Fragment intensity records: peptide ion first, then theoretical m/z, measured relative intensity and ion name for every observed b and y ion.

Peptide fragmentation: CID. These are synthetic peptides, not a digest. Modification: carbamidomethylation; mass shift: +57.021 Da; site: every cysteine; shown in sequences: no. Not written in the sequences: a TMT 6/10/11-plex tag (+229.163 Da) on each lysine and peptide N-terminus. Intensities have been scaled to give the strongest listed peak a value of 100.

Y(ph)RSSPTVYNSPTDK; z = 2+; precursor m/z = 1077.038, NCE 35
376.2757 100 "y1" / 473.1999 6 "b1" / 491.3027 5 "y2" / 576.8085 1 "y8(2+)" / 592.3503 2 "y3" /
629.3010 7 "b2" / 689.4031 41 "y4" / 716.3330 4 "b3" / 719.3748 3 "y11(2+)" / 732.8397 3 "b10(2+)" /
762.8908 1 "y12(2+)" / 776.4351 25 "y5" / 781.3661 2 "b11(2+)" / 803.3651 8 "b4" / 831.8900 13 "b12(2+)" /
840.9413 19 "y13(2+)" / 889.4034 42 "b13(2+)" / 890.4781 25 "y6" / 900.4178 5 "b5" / 1001.4655 12 "b6" /
1053.5414 54 "y7" / 1100.5339 11 "b7" / 1152.6099 13 "y8" / 1253.6575 4 "y9" / 1263.5972 16 "b8" /
1350.7102 26 "y10" / 1377.6401 20 "b9" / 1437.7423 8 "y11" / 1464.6721 4 "b10" / 1524.7743 6 "y12" /
1561.7250 3 "b11" / 1662.7726 5 "b12" / 1680.8755 23 "y13" / 1777.7996 84 "b13"

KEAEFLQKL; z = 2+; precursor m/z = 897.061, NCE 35
458.7788 2 "b4(2+)" / 489.3598 18 "y2" / 532.3130 2 "b5(2+)" / 587.4281 23 "b1" / 588.8551 8 "b6(2+)" /
617.4184 15 "y3" / 652.8843 5 "b7(2+)" / 716.4707 25 "b2" / 730.5024 13 "y4" / 787.5078 11 "b3" /
831.5133 100 "b8(2+)" / 877.5709 25 "y5" / 916.5504 26 "b4" / 1006.6135 9 "y6" / 1063.6188 17 "b5" /
1077.6505 23 "y7" / 1176.7029 18 "b6" / 1206.6931 19 "y8" / 1304.7615 20 "b7"

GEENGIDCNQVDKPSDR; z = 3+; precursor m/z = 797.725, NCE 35
416.2343 100 "b2" / 473.7614 4 "y6(2+)" / 474.2307 13 "y4" / 545.2769 5 "b3" / 587.3249 6 "y8(2+)" /
644.3464 2 "y9(2+)" / 659.3198 5 "b4" / 716.3412 12 "b5" / 724.3617 64 "y10(2+)" / 781.8752 6 "y11(2+)" /
829.4253 7 "b6" / 831.4886 10 "y5" / 866.9279 2 "y13(2+)" / 923.9494 6 "y14(2+)" / 944.4523 39 "b7" /
946.5155 7 "y6" / 959.4725 26 "b13(2+)" / 988.4707 3 "y15(2+)" / 1045.5840 2 "y7" / 1052.9919 2 "y16(2+)" /
1104.4829 1 "b8" / 1109.0283 60 "b16(2+)" / 1218.5259 2 "b9" / 1346.5844 2 "b10" / 1445.6528 1 "b11" /
1560.6798 31 "b12" / 1562.7430 14 "y11"

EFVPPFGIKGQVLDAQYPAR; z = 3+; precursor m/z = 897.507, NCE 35
343.2088 3 "y3" / 359.2128 9 "b1" / 506.2722 25 "y4" / 605.3496 36 "b3" / 634.3307 1 "y5" /
702.4024 2 "b4" / 705.3679 46 "y6" / 737.4471 8 "b9(2+)" / 765.9579 4 "b10(2+)" / 787.9462 8 "y12(2+)" /
820.3948 4 "y7" / 829.9872 5 "b11(2+)" / 844.4883 5 "y13(2+)" / 872.9990 4 "y14(2+)" / 879.5214 14 "b12(2+)" /
933.4789 4 "y8" / 936.0634 5 "b13(2+)" / 946.5236 3 "b6" / 993.5768 26 "b14(2+)" / 995.0596 7 "y16(2+)" /
1003.5450 2 "b7" / 1029.0955 3 "b15(2+)" / 1032.5472 4 "y9" / 1043.5859 100 "y17(2+)" / 1093.1248 14 "b16(2+)" /
1116.6292 2 "b8" / 1160.6058 4 "y10" / 1166.6544 6 "y19(2+)" / 1174.6564 9 "b17(2+)" / 1217.6273 9 "y11" /
1223.1827 2 "b18(2+)" / 1258.7013 6 "b19(2+)" / 1574.8853 2 "y12" / 1744.9907 1 "y14"

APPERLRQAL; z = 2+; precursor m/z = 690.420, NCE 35
300.6950 3 "y5(2+)" / 301.2073 68 "b1" / 331.1976 3 "y3" / 378.7456 3 "y6(2+)" / 390.7319 4 "b5(2+)" /
398.2601 5 "b2" / 447.2740 3 "b6(2+)" / 487.2987 9 "y4" / 491.7932 1 "y8(2+)" / 495.3128 5 "b3" /
525.3245 36 "b7(2+)" / 540.3196 100 "y9(2+)" / 589.3538 34 "b8(2+)" / 600.3828 14 "y5" / 624.3555 77 "b4" /
756.4839 43 "y6" / 780.4565 6 "b5" / 885.5265 3 "y7" / 893.5406 4 "b6" / 982.5792 5 "y8" /
1049.6417 4 "b7" / 1079.6320 53 "y9"

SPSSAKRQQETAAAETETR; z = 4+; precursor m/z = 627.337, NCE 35
276.1666 35 "y2" / 317.2022 2 "b1" / 391.5766 3 "b7(3+)" / 405.2092 1 "y3" / 424.7090 1 "y8(2+)" /
434.2628 2 "b8(3+)" / 476.9490 4 "b9(3+)" / 501.2870 1 "b3" / 506.2569 12 "y4" / 508.8107 7 "b6(2+)" /
519.9631 18 "b10(3+)" / 539.7542 3 "y10(2+)" / 553.6457 8 "b11(3+)" / 577.3248 12 "b12(3+)" / 586.8612 4 "b7(2+)" /
588.3190 3 "b4" / 601.0038 36 "b13(3+)" / 603.7835 3 "y11(2+)" / 616.6639 16 "y14(3+)" / 635.2995 2 "y5" /
667.8127 69 "y12(2+)" / 669.3536 4 "y16(3+)" / 701.3796 33 "b16(3+)" / 706.3366 11 "y6" / 714.9198 1 "b9(2+)" /
730.7153 17 "y18(3+)" / 744.3938 100 "b17(3+)" / 745.8633 4 "y13(2+)" / 777.3737 11 "y7" / 778.0764 22 "b18(3+)" /
779.4411 7 "b10(2+)" / 829.9650 1 "b11(2+)" / 848.4108 7 "y8" / 865.4835 3 "b12(2+)" / 901.0021 5 "b13(2+)" /
924.4922 1 "y14(2+)" / 936.5206 8 "b14(2+)" / 949.4585 6 "y9" / 1001.0419 4 "b15(2+)" / 1051.5658 2 "b16(2+)" /
1078.5011 1 "y10" / 1116.0870 1 "b17(2+)"